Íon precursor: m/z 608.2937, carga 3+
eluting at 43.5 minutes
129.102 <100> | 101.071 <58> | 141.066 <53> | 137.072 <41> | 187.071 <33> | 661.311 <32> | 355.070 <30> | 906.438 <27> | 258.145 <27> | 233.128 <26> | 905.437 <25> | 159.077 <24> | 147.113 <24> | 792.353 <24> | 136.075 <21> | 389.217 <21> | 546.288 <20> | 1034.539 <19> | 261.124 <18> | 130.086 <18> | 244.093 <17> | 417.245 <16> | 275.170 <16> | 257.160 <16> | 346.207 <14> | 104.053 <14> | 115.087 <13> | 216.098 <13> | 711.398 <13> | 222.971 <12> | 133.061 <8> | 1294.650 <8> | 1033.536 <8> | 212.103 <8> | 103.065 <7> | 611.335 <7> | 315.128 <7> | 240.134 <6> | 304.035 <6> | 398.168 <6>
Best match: ADQTNPYKLMDEAAQK
Probability correct: 0.99
Elemental formula: C77H123N21O28S | Monoisotopic mass: 1821.8567 Da | Precursor mass error: +1.4 ppm | Matched intensity: 64% | Bonds covered: 11 of 15 | Taxon: Escherichia coli | Cleavage: one end was not made by the enzyme
Ion assignments:
147.11  y1 +K
275.17  y2 +Q
346.21  y3 +A
417.25  y4 +A
546.29  y5 +E
661.31  y6 +D
792.35  y7 +M
905.44  y8 +L
1033.54  y9 +K
187.07  b2 +AD
315.13  b3 +Q
129.10  y1-18
130.09  y1-17
257.16  y2-18
258.15  y2-17
398.17  b4-18
159.08  a2
389.22  internal PYK
101.07  immonium Q
104.05  immonium M
136.08  immonium Y
906.44  y8 isotope

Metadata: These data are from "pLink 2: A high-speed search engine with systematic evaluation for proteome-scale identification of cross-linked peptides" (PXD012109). Sampled organism(s): Escherichia coli. Sample conditions: material: periplasmic proteins; medium: M9 medium; mixed: unlabeled and 15N-labeled cells; fraction: 7. Protease: trypsin. The mass spectrometer used was Q Exactive, with HCD as the fragmentation method.